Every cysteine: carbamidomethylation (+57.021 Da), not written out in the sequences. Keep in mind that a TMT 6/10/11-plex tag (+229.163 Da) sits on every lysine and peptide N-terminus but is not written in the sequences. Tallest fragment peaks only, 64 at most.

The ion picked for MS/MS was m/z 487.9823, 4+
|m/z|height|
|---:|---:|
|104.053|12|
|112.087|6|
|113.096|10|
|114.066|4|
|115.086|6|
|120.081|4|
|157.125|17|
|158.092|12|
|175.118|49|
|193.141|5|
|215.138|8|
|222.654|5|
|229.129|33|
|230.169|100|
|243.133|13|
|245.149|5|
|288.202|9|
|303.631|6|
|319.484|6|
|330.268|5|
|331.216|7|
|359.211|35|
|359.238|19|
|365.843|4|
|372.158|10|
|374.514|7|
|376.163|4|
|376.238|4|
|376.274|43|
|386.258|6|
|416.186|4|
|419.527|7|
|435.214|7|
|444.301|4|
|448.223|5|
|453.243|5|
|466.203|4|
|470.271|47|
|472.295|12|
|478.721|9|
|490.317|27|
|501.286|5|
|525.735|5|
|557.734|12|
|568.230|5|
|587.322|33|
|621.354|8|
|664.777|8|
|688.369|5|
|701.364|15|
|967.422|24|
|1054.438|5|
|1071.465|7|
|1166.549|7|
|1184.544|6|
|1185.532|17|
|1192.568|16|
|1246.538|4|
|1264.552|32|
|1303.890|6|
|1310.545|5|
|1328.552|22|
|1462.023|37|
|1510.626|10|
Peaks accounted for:
376.274	y1 +K
490.317	y2 +N
621.354	y3 +M
568.230	y7(2+)
359.211	b1 +E
472.295	b2 +I
587.322	b3 +D
701.364	b4 +N
967.422	b6 +LD[Cation:Ca]
1328.552	b9 +M[Oxidation]VD
1071.465	y7-CH4SO
1184.544	y8-CH4SO
1264.552	b9-CH4SO
1310.545	b9-H2O
331.216	a1
444.301	a2
104.053	M immonium
230.169	intact tag
Best hit: EIDNLDM[Oxidation]VDMNK and a calcium ion in place of two protons (+37.947 Da), position not fixed by the fragments
Probability: 90%

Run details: Material from Nematostella vectensis was analysed. The sample: material: decellularized mesoglea (extracellular matrix). enzyme=trypsin. Run on Q Exactive.